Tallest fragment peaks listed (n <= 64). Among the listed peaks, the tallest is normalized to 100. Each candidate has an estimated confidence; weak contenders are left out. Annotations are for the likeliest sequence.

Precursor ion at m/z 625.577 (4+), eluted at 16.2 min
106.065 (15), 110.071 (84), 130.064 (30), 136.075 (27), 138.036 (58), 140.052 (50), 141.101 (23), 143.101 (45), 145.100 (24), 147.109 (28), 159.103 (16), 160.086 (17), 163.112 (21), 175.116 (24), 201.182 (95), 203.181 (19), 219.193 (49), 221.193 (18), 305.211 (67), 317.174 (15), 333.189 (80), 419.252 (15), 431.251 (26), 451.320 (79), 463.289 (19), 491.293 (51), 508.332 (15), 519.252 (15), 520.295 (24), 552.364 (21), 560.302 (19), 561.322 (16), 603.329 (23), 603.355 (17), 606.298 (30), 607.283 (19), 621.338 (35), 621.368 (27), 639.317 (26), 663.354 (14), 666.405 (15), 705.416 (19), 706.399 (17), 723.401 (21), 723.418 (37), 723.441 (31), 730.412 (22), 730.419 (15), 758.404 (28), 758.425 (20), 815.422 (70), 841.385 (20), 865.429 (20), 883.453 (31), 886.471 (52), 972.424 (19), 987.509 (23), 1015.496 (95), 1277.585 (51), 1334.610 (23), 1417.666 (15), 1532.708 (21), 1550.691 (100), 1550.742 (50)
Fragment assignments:
mz,ion
110.071,immonium H
305.211,intact tag
451.320,y1
463.289,b2
520.295,b3
552.364,y2
603.329,b4-H2O
621.338,b4
639.317,b10++
666.405,y3
705.416,y4-H2O
706.399,y4-NH3
723.441,y4
730.412,a5
758.404,b5
815.422,b6
886.471,b7
987.509,a8
1015.496,b8
1277.585,b10
1334.610,b11
1417.666,b12-H2O
1532.708,b13-H2O
1550.691,b13
First choice: (itraq8)-TGGTHGAEFDGTDLIGNTK(itraq8)
Confidence in the match: 0.99
Modifications: an iTRAQ 8-plex tag on the N-terminus and an iTRAQ 8-plex tag on K19
Theoretical neutral mass: 2498.2863 Da
Cleavages seen: 14 of 18
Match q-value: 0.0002
Order not fixed by the main ion series: T1-G2, F9-D10, T12-D13

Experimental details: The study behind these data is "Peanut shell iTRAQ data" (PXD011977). The sample is from Arachis hypogaea. Sample conditions: run type: fraction series; material: shell; extract: high-pH reversed-phase peptide fraction; itraq channels: mixed treatment conditions. Cleavage enzyme: trypsin. MS instrument: TripleTOF 5600.